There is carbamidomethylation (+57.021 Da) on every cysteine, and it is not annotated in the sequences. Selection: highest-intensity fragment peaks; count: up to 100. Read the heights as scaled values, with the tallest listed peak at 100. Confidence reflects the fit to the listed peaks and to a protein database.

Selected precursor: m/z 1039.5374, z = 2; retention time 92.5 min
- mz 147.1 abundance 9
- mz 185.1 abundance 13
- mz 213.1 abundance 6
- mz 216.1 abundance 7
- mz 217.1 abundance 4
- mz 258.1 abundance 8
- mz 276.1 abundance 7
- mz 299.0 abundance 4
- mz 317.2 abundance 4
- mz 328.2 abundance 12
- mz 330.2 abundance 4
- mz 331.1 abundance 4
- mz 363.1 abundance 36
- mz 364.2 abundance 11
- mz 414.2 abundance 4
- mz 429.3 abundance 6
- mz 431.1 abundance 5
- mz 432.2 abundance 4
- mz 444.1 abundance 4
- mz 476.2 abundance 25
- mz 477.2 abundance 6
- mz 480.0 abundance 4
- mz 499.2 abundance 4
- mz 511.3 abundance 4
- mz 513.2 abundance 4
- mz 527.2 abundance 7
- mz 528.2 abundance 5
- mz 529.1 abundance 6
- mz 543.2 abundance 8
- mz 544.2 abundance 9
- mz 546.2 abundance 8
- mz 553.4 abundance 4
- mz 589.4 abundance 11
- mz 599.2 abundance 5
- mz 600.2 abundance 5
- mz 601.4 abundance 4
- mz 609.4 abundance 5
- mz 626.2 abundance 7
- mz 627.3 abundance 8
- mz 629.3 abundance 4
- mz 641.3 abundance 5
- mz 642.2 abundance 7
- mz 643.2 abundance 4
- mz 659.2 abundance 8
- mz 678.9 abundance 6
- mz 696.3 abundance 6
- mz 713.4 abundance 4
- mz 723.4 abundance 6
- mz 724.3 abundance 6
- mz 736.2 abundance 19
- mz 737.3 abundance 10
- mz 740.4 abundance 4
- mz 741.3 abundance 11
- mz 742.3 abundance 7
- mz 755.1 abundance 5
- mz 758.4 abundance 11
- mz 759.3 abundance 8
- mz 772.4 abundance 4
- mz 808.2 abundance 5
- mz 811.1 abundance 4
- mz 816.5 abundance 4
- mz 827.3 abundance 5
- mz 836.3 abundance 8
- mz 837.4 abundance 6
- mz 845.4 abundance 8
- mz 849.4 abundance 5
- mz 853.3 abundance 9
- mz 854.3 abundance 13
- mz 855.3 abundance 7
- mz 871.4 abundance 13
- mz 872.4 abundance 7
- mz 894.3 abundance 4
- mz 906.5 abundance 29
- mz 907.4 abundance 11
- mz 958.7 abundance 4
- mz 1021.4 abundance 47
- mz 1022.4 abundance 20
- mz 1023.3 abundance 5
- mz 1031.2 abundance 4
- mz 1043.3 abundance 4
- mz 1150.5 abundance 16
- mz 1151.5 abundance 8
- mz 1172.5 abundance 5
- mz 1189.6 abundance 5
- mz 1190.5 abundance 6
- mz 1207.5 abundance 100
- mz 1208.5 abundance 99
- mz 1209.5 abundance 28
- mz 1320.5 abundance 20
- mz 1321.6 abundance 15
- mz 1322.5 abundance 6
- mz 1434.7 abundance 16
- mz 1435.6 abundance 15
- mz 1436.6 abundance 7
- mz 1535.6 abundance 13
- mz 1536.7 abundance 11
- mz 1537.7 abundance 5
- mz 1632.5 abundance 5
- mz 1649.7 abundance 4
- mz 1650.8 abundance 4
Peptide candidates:
#1 VLDTNTNIGEDGLFLLSEK: very high
Mass error: +1.1 ppm
Explained intensity: 62%
Bonds covered: 17 of 18
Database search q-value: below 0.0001
Source protein: Repeat protein (HMPREF0389_01703, E8RKA3)
Stretches of unproven order: V1-L2
What each peak is: 1207.5 -> y11, 1021.4 -> y9, 363.1 -> y3, 906.5 -> y8, 476.2 -> y4, 1022.4 -> y9 isotope, 1320.5 -> y12, 736.2 -> y6, 1434.7 -> y13, 1150.5 -> y10, 1435.6 -> y13 isotope, 1321.6 -> y12 isotope, 854.3 -> b8-NH3, 871.4 -> b8, 1535.6 -> y14, 185.1 -> a2, 328.2 -> b3, 364.2 -> y3 isotope, 589.4 -> y5, 741.3 -> b7-NH3, 907.4 -> y8 isotope, 758.4 -> b7, 1536.7 -> y14 isotope, 737.3 -> y6 isotope, 147.1 -> y1, 853.3 -> b8-H2O, 258.1 -> y2-H2O, 627.3 -> b6-NH3, 543.2 -> b5, 1151.5 -> y10 isotope, 276.1 -> y2, 855.3 -> b8-NH3 isotope, 872.4 -> b8 isotope, 742.3 -> b7-NH3 isotope, 626.2 -> b6-H2O, 477.2 -> y4 isotope, 1190.5 -> y11-NH3, 213.1 -> b2, 429.3 -> b4, 1189.6 -> y11-H2O, 1172.5 -> b11, 849.4 -> y7, 740.4 -> b7-H2O, 1649.7 -> y15, 511.3 -> y9++, 1650.8 -> y15 isotope

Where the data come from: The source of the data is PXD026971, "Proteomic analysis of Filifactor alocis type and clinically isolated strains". The sample was obtained from Filifactor alocis. The proteins had been digested by trypsin. Spectra from Orbitrap Fusion, fragmentation method HCD. Fragment m/z values are accurate only to about 0.5.